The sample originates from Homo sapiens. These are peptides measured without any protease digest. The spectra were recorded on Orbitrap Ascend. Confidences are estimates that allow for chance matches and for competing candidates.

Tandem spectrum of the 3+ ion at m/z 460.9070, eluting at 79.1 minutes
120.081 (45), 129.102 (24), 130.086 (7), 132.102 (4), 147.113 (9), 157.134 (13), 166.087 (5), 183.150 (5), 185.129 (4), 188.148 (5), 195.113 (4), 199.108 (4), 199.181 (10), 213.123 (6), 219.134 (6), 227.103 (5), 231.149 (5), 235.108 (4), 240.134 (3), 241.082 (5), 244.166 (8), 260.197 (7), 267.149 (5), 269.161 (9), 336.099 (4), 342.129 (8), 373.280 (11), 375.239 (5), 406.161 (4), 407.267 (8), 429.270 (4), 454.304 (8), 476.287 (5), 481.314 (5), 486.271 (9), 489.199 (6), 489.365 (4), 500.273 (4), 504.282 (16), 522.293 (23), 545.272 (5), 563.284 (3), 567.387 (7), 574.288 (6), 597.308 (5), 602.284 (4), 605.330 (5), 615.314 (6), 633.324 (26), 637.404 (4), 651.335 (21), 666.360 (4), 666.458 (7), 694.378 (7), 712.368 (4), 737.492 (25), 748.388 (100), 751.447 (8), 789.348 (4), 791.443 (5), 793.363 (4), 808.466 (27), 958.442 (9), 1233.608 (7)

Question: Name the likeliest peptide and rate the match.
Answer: KVFEEPEDFLK
ID confidence: almost certain, 99%
Could also be: n/a

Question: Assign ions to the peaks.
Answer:
120.08: imm F
129.10: y1-H2O
130.09: y1-NH3
147.11: y1
199.11: internal EP-CO
227.10: internal EP
260.20: y2
342.13: internal PED
375.24: b3
406.16: internal FEE
407.27: y3
476.29: a4
486.27: b4-H2O
489.20: internal PEDF
504.28: b4
522.29: y4
602.28: internal PEDFL
605.33: a5
615.31: b5-H2O
633.32: b5
651.34: y5
712.37: b6-H2O
748.39: y6
Likely also present: IGNGVVIHL/2 at m/z 461.28, with y1 132.10, y2 269.16, y4 481.31, y6 637.40, y7 751.45, y8 808.47